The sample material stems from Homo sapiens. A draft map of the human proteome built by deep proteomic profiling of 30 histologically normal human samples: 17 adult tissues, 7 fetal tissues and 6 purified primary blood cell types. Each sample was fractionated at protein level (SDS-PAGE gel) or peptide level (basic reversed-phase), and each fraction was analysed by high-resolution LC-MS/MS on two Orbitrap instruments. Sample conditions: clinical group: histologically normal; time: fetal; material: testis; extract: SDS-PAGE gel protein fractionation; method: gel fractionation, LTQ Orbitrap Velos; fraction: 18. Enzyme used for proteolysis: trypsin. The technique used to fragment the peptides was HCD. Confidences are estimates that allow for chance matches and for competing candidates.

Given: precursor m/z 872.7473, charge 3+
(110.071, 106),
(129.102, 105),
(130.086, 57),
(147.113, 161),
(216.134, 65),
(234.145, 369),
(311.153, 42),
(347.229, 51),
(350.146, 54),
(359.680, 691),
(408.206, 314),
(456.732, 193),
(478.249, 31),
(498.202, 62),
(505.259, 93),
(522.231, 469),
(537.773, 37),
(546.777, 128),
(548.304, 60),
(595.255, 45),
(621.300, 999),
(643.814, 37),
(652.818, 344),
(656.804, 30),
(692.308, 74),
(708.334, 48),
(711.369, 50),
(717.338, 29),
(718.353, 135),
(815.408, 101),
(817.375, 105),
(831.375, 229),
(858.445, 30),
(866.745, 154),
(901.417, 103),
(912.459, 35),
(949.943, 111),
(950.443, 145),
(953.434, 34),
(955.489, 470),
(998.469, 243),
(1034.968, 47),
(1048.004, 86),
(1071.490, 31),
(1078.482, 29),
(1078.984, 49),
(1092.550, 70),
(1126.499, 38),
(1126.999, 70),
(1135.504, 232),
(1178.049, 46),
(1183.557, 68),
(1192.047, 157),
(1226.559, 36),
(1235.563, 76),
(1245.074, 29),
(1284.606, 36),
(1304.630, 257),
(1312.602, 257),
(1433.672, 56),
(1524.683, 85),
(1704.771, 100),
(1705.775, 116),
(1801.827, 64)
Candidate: [Carbamyl]-RSYDVPPPPMEPDHPFYSNISK
Est. probability: 99%
Monoisotopic mass: 2615.2115 Da | Mass error: +3.3 ppm | Explained intensity: 49% | Cleavages seen: 11 of 21 | Neutral mass: 2615.220 Da
Peak annotations: 110.071 immonium H | 129.102 y1-H2O | 130.086 y1-NH3 | 147.113 y1 | 216.134 y2-H2O | 234.145 y2 | 347.229 y3 | 350.146 int(PDH) | 478.249 y8++ | 537.773 y9-H2O++ | 546.777 y9++ | 548.304 y5 | 643.814 y11-H2O++ | 652.818 y11++ | 656.804 b11++ | 708.334 y12-H2O++ | 711.369 y6 | 717.338 y12++ | 831.375 b14++ | 858.445 y7 | 866.745 precursor-H2O+++ | 953.434 b16++ | 955.489 y8 | 1034.968 b17++ | 1078.482 b18++ | 1078.984 b18++ iso1 | 1092.550 y9 | 1126.499 b19-H2O++ | 1126.999 b19-NH3++ | 1135.504 b19++ | 1183.557 b10 | 1192.047 b20++ | 1226.559 b21-H2O++ | 1235.563 b21++ | 1284.606 a11 | 1304.630 y11 | 1312.602 b11 | 1433.672 y12 | 1524.683 b13